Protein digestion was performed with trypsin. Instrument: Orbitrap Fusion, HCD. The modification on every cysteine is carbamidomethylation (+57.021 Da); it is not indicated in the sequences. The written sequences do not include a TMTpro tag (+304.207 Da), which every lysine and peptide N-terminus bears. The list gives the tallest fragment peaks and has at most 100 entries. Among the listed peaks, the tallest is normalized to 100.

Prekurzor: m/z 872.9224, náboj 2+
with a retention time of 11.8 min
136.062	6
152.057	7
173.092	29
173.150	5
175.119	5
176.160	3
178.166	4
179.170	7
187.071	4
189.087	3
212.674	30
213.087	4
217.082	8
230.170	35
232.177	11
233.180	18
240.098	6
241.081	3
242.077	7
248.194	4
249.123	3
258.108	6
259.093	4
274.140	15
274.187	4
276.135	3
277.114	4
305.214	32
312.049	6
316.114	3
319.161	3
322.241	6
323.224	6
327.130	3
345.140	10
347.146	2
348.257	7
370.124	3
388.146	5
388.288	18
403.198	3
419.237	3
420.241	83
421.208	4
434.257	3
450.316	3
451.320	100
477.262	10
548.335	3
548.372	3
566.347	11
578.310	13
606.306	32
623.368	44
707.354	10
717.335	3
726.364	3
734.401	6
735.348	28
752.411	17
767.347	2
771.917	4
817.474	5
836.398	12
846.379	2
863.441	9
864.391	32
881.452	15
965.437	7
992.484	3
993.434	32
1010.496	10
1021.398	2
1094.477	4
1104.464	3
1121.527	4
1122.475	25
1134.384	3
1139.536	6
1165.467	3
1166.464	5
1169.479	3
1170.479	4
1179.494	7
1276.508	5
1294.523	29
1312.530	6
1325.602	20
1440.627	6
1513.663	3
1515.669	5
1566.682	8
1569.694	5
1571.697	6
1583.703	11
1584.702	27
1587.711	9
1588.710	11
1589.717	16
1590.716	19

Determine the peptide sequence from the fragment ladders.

Since the precursor at m/z 872.9224 has charge 2+, its neutral mass is 1743.830 Da.

y ions, from the C-terminus, starting at water plus a proton (19.018):
y1 451.320: +432.302 = K(+304.21)
y2 566.347: +115.027 = D
y3 623.368: +57.021 = G
y4 752.411: +129.043 = E
y5 881.452: +129.041 = E
y6 1010.496: +129.044 = E
y7 1139.536: +129.040 = E
y? 1325.602: +186.066 = a gap consistent with W, or A + D, or E + G
Last y -> MH+ (whole peptide): 419.24 = D with the terminal +304.21

b ions read from the N-terminal end; the starting point is a proton (1.007):
b1 420.241: +419.234 = D with the terminal +304.21
b2 477.262: +57.021 = G
b3 606.306: +129.044 = E
b4 735.348: +129.042 = E
b5 864.391: +129.043 = E
b6 993.434: +129.043 = E
b7 1122.475: +129.041 = E
b8 1179.494: +57.019 = G
b9 1294.523: +115.029 = D
From the last b ion up to MH+ less water: 432.30 = K(+304.21)

The matched sequence, DGEEEEEGDK, has a theoretical mass of 1743.830 Da.

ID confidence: 0.99
Assigned peaks: 451.320: y1 | 566.347: y2 | 623.368: y3 | 752.411: y4 | 881.452: y5 | 1010.496: y6 | 1139.536: y7 | 1325.602: y9 | 420.241: b1 | 477.262: b2 | 606.306: b3 | 735.348: b4 | 864.391: b5 | 993.434: b6 | 1122.475: b7 | 1179.494: b8 | 1294.523: b9 | 548.335: y2-H2O | 734.401: y4-H2O | 863.441: y5-H2O | 992.484: y6-H2O | 1121.527: y7-H2O | 717.335: b4-H2O | 846.379: b5-H2O | 1104.464: b7-H2O | 1276.508: b9-H2O | 578.310: a3 | 707.354: a4 | 836.398: a5 | 965.437: a6 | 1094.477: a7 | 187.071: internal GE | 241.081: internal EE-H2O | 259.093: internal EE | 316.114: internal GEE | 305.214: whole tag